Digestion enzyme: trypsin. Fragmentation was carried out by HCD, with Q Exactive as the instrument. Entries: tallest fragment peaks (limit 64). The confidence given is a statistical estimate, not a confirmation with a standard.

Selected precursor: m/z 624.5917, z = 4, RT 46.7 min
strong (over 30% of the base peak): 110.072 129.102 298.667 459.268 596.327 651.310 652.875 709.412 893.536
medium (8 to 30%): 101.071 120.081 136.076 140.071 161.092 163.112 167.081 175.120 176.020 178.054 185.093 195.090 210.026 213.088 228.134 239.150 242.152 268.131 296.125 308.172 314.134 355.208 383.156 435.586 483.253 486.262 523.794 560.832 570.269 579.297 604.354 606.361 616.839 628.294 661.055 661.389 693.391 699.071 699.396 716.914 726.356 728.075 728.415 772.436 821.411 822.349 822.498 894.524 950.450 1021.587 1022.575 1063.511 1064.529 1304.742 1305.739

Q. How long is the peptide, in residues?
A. 23 residues long.

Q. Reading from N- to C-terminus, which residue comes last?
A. Arginine, i.e. R.

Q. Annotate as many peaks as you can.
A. y1 +R (175.12) | y4 +GLN (459.27) | y5 +H (596.33) | y5^2+ (298.67) | y6 +I (709.41) | y6^2+ (355.21) | y7 +L (822.50) | y8 +A (893.54) | y9 +Q (1021.59) | y10^2+ +V (560.83) | y11^2+ +S (604.35) | y12 +P (1304.74) | y12^2+ (652.88) | y12^3+ (435.59) | y13^2+ +K (716.91) | y18^3+ (661.06) | y19^3+ +N (699.07) | y20^3+ +S (728.08) | b2 +[Gln->pyro-Glu]-QT (213.09) | b3 +T (314.13) | b6 +SNL (628.29) | b10 (1063.51) | y5-NH3 (579.30) | y14-NH3^2+ (772.44) | b3-H2O (296.13) | b4-H2O (383.16) | a2 (185.09) | internal GH (195.09) | internal NL (228.13) | internal LQ (242.15) | internal LGH (308.17) | internal PSVQA (483.25) | immonium Q (101.07) | immonium H (110.07) | y18^3+ isotope (661.39) | y20^3+ isotope (728.42) | y12 isotope (1305.74)

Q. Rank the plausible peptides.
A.
1. [Gln->pyro-Glu]-QTTSNLGHLQKPSVQALIHGLNR (prob. 99%)

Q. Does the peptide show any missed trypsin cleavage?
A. The peptide contains none.

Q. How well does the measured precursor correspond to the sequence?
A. Error in ppm: -1.1 (calculated m/z 624.5924).

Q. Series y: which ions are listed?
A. y1, y4, y5, y6, y7, y8, y9, y10, y11, y12, y13, y18, y19 and y20.